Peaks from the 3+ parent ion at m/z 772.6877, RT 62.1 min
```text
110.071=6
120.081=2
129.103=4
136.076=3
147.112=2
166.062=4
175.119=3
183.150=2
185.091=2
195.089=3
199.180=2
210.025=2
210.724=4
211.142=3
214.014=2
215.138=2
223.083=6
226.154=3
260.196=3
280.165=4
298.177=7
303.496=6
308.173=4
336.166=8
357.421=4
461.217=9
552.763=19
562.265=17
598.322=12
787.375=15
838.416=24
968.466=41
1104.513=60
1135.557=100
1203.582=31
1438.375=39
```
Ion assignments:
y1 +K 147.11
y4 +C(cam)GP 461.22
y5 +T 562.27
y7 +IY 838.42
y9 +HE 1104.51
y9++ 552.76
y10 +V 1203.58
b1 +(fo)-H 166.06
b2 +G 223.08
b3 +L 336.17
y1-H2O 129.10
y2-H2O 226.15
a2 195.09
a3 308.17
imm. H 110.07
imm. Y 136.08
Candidates:
1. (fo)-HGLIC(cam)M(ox)EDLVHEIYTC(cam)GPK	0.80
2. something unlisted	0.20

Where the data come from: The sample was taken from Chlamydomonas reinhardtii. Experimental condition: material: cells, membrane-enriched pellet; treatment: UV-B; time: 16 h; medium: High Salt Medium. Protein cleavage by trypsin. Tandem mass spectra were obtained on Q Exactive HF.